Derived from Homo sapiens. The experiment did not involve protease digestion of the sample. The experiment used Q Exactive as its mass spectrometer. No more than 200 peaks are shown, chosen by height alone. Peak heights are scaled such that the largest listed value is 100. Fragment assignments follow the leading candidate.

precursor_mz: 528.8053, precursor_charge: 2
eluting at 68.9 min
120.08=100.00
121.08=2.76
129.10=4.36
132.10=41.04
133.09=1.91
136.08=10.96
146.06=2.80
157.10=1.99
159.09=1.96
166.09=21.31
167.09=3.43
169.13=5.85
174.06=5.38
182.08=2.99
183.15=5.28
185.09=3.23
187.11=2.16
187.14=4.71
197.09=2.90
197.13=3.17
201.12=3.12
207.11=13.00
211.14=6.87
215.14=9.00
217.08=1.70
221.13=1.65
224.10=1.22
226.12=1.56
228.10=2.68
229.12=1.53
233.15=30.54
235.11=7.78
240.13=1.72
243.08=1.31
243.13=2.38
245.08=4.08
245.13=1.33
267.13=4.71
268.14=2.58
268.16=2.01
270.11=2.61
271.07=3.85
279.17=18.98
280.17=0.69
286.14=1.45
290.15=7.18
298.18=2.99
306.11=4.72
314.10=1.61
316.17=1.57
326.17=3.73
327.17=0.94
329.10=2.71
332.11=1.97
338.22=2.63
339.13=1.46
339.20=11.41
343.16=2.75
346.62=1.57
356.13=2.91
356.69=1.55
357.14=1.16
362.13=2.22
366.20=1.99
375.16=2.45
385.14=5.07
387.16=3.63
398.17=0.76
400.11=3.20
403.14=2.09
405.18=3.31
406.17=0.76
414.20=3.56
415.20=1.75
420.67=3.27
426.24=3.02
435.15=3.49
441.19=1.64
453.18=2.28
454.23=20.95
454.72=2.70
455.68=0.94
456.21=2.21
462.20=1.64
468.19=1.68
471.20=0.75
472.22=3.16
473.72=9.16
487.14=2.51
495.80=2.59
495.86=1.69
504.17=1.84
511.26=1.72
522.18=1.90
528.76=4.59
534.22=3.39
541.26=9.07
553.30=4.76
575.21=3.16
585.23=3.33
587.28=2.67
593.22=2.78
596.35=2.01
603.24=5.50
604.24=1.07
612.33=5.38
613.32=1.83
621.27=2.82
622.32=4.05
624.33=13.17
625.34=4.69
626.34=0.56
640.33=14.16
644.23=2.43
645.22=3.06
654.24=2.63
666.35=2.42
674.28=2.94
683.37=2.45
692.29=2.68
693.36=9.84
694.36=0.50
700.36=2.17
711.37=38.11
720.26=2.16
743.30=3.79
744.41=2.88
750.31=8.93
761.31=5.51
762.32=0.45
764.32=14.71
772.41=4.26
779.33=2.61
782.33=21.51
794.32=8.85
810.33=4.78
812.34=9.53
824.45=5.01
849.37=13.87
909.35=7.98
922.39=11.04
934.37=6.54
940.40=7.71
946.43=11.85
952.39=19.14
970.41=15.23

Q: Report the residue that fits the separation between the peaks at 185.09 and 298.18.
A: The gap comes to 113.09. The residue that fits is leucine or isoleucine (L/I), residue mass 113.08.

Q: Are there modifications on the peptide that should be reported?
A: No, there is none to report.

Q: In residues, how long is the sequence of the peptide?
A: Number of residues: 10.

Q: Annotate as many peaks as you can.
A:
m/z 132.10: y1
m/z 233.15: y2
m/z 185.09: b2
m/z 298.18: b3
m/z 426.24: b4
m/z 541.26: b5
m/z 640.33: b6
m/z 711.37: b7
m/z 824.45: b8
m/z 215.14: y2-H2O
m/z 622.32: b6-H2O
m/z 693.36: b7-H2O
m/z 157.10: a2
m/z 612.33: a6
m/z 683.37: a7
m/z 286.14: internal DVA
m/z 339.20: internal PIQ
m/z 343.16: internal QDV
m/z 414.20: internal QDVA
m/z 454.23: internal PIQD
m/z 553.30: internal PIQDV
m/z 624.33: internal PIQDVA
m/z 415.20: internal QDVA isotope
m/z 625.34: internal PIQDVA isotope
m/z 626.34: internal PIQDVA 2nd isotope
m/z 694.36: b7-H2O isotope

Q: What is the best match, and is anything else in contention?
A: SPIQDVAITL (0.99)

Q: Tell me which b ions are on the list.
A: b2, b3, b4, b5, b6, b7 and b8.